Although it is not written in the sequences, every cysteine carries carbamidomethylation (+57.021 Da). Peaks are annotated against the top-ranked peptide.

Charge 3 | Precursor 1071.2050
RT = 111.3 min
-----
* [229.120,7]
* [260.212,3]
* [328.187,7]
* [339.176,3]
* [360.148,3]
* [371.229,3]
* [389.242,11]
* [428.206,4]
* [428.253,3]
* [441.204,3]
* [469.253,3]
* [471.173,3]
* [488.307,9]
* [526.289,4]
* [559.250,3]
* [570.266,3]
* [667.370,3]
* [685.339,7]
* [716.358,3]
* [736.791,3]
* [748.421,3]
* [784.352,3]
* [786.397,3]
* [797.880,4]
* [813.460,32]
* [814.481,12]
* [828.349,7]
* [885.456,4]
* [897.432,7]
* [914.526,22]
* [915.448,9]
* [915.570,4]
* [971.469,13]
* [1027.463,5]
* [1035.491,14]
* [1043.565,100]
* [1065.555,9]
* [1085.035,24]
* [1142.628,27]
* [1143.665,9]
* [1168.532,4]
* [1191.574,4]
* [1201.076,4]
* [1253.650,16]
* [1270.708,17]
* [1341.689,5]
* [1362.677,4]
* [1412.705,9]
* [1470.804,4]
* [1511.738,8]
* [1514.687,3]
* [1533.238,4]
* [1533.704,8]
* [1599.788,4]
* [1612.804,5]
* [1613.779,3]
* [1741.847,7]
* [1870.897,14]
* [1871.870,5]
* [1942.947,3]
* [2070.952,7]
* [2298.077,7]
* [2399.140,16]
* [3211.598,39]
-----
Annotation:
* 389.24 = y3 +EIK
* 488.31 = y4 +V
* 813.46 = y7 +PEV
* 914.53 = y8 +T
* 1043.57 = y9 +E
* 1142.63 = y10 +V
* 1270.71 = y11 +Q
* 1599.79 = y14 +EEA
* 229.12 = b2 +DL
* 328.19 = b3 +V
* 685.34 = b6 +VEE
* 786.40 = b7 +T
* 915.45 = b8 +E
* 1253.65 = b11 +KPI
* 1511.74 = b13 +EE
* 1612.80 = b14 +T
* 1741.85 = b15 +E
* 1870.90 = b16 +E
* 971.47 = b17²⁺ +A
* 1035.49 = b18²⁺ +Q
* 1085.04 = b19²⁺ +V
* 2298.08 = b20 +E
* 2399.14 = b21 +T
* 1362.68 = b24²⁺ +PEV
* 1533.24 = b27²⁺ +VEI
* 371.23 = y3-H2O
* 897.43 = b8-H2O
* 1191.57 = b21-NH3²⁺
* 3211.60 = precursor
* 667.37 = internal PEVVEI
Call: DLVVEETEKPIEETEEAQVETPEVVEIK, probability 99%
Theoretical neutral mass: 3210.5919 Da
Mass error: +0.4 ppm
Explained intensity: 75%
Bond coverage: 18 of 27
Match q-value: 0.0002
Measured neutral mass: 3210.593 Da

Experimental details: The sample was obtained from Arabidopsis thaliana. Enzymatic digestion was performed using trypsin. MS/MS acquired on TripleTOF 5600.